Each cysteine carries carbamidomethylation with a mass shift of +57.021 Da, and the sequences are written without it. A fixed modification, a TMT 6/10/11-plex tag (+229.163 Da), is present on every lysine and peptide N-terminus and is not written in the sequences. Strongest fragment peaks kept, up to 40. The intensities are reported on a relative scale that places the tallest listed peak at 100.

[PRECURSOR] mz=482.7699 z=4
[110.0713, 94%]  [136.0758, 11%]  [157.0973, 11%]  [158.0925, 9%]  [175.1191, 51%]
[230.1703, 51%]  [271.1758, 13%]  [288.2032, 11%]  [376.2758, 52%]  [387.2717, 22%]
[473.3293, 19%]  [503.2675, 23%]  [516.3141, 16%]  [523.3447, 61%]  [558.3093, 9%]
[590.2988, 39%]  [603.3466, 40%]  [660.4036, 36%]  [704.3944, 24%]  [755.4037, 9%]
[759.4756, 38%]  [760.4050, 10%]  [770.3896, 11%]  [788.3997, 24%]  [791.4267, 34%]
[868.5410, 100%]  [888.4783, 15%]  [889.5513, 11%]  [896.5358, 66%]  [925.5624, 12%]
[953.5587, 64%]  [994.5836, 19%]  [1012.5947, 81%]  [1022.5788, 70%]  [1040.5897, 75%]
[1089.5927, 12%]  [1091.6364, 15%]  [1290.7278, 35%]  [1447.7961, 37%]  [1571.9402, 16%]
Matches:
#1 DKGHGSPSTSEVLR [99%]
Mods: only the fixed ones; Calculated mass: 1927.0529 Da; Cleavages seen: 11 of 13; Source protein: GPI ethanolamine phosphate transferase 2, catalytic subunit (PIGG, Q5H8A4); Residues: 634-647; Residues whose order the peaks leave open: D1-G3
Annotation:
  175.1191 y1
  288.2032 y2
  387.2717 y3
  516.3141 y4
  603.3466 y5
  704.3944 y6
  791.4267 y7
  888.4783 y8
  759.4756 b3
  896.5358 b4
  953.5587 b5
  1040.5897 b6
  158.0925 y1-17
  271.1758 y2-17
  1022.5788 b6-18
  868.5410 a4
  925.5624 a5
  1012.5947 a6
  110.0713 imm(H)
  230.1703 whole tag

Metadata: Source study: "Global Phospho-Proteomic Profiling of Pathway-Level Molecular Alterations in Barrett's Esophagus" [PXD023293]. Sample source (organism): Homo sapiens. The peptides result from digestion with trypsin. Instrument for these spectra: Q Exactive HF-X. Processing: isotope clusters collapsed and converted to charge 1; other peaks left as measured.